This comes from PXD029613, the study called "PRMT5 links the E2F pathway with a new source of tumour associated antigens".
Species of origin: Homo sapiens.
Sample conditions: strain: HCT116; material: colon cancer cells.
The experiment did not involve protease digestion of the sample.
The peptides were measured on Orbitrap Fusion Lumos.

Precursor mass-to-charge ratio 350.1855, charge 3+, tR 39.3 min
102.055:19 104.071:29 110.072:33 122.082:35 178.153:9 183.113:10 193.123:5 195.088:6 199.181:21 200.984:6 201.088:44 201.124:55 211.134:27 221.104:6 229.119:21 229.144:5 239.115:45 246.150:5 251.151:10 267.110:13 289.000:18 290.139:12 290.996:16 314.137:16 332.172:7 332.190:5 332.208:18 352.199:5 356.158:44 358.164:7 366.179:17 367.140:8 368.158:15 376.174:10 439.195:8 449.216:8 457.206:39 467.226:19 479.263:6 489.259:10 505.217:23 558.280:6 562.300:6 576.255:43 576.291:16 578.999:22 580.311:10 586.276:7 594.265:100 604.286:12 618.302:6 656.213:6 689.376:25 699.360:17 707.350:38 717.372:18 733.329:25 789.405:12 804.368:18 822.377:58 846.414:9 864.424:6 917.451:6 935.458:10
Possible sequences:
  LLDIHTHEA, probability 0.99
Modified residues: none
Elemental formula: C46H73N13O15
Theoretical neutral mass: 1047.5349 Da
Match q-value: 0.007
Species: Homo sapiens
Neutral mass: 1047.535 Da
Stretches of unproven order: H7-A9
Peak annotations: imm E (102.055) | imm H (110.072) | a2 (199.181) | y2-18 (201.088) | IHT internal (352.199) | y3 (356.158) | HTH-18 internal (358.164) | DIH internal (366.179) | THE internal (368.158) | HTH internal (376.174) | y4-18 (439.195) | y4 (457.206) | DIHT internal (467.226) | LDIH internal (479.263) | IHTH internal (489.259) | HTHE internal (505.217) | y5-18 (576.255) | y5 (594.265) | y6 (707.350) | y7-18 (804.368) | y7 (822.377) | y8-18 (917.451) | y8 (935.458)